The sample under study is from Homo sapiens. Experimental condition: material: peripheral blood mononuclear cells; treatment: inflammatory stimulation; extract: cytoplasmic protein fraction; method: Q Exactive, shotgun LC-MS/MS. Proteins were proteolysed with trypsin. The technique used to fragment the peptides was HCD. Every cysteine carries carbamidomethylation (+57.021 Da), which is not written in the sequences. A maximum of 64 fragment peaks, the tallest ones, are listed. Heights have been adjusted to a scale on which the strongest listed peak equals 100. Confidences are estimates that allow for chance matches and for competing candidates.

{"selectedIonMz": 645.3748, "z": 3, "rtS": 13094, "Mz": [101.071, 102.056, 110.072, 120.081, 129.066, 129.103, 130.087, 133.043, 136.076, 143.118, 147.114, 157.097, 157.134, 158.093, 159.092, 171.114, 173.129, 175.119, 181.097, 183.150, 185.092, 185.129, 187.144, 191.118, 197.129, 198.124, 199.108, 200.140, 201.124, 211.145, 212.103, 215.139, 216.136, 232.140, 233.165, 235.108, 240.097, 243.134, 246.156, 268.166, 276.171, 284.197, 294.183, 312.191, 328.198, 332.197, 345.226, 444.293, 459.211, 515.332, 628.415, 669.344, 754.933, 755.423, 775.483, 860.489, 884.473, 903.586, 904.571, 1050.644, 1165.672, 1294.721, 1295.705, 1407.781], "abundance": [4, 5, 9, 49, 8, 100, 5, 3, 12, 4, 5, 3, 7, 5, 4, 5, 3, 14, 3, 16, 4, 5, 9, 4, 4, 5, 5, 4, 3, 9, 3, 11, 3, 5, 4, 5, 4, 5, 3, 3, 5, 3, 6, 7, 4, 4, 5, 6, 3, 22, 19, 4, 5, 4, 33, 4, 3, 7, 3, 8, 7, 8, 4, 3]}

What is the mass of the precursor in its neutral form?
1933.103 Da [(m/z − 1.00728) × 3].

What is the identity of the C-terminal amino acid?
Arginine, R.

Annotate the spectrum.
F immonium 120.081
y7 775.483
y5 515.332
y6 628.415
PL-CO internal 183.150
y1 175.119
LT internal 215.139
PL internal 211.145
LT-CO internal 187.144
y11 1294.721
y9 1050.644
y8 903.586
LA-CO internal 157.134
b6-NH3++ 312.191
y10 1165.672
y4 444.293
y1-NH3 158.093
AV internal 171.114
E immonium 102.056
y13++ 754.933
y3 345.226
b2-H2O 198.124
y2 232.140
FK internal 276.171
LA internal 185.129
b2-NH3 199.108
LE internal 243.134
PLTLED internal 669.344
y3-NH3 328.198
LT-H2O internal 197.129
AV-CO internal 143.118
SP internal 185.092
FLA internal 332.197
b3++ 157.097
b8 884.473
y12 1407.781
b2 216.136
TLED internal 459.211
LAV internal 284.197

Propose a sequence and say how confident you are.
KSPLTLEDFKFLAVLGR (99%)

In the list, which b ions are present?
b2, b3 and b8.

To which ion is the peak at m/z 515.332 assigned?
At m/z 515.332: y5, corresponding to the last 5 residues (AVLGR), charge 1+.